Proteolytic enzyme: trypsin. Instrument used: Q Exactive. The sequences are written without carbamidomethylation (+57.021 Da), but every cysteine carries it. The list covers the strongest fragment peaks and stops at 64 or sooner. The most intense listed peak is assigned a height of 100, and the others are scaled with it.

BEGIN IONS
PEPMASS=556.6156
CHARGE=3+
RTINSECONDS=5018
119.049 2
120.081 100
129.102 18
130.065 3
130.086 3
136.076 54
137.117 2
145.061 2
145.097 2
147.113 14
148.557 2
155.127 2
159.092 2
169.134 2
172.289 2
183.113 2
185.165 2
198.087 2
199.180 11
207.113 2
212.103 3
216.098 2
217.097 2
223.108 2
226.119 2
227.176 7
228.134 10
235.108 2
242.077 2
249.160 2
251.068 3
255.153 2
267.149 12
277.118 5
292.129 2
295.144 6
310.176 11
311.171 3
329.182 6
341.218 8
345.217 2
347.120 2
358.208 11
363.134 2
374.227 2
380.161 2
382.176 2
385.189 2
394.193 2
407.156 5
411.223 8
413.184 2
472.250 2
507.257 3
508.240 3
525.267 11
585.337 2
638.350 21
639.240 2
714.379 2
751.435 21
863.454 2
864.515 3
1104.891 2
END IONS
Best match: FFSGDSYIILNTYK
How sure: confident, 99%
PTMs: none | Precursor error: +0.4 ppm | Cleavages seen: 9 of 13 | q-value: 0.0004
Fragment annotation:
  120.081 immonium F
  129.102 y1-H2O
  130.086 y1-NH3
  136.076 immonium Y
  145.061 int SG
  147.113 y1
  198.087 int NT-H2O
  199.180 int II-CO
  207.113 int FS-CO
  216.098 int NT
  217.097 int FS-H2O
  227.176 int II
  228.134 int LN
  235.108 int FS
  267.149 a2
  292.129 int FSG
  295.144 b2
  310.176 y2
  311.171 int LNT-H2O
  329.182 int LNT
  341.218 int ILN
  347.120 int SGDS
  382.176 b3
  394.193 y3-NH3
  407.156 int FSGD
  411.223 y3
  507.257 y4-H2O
  508.240 y4-NH3
  525.267 y4
  638.350 y5
  751.435 y6
  864.515 y7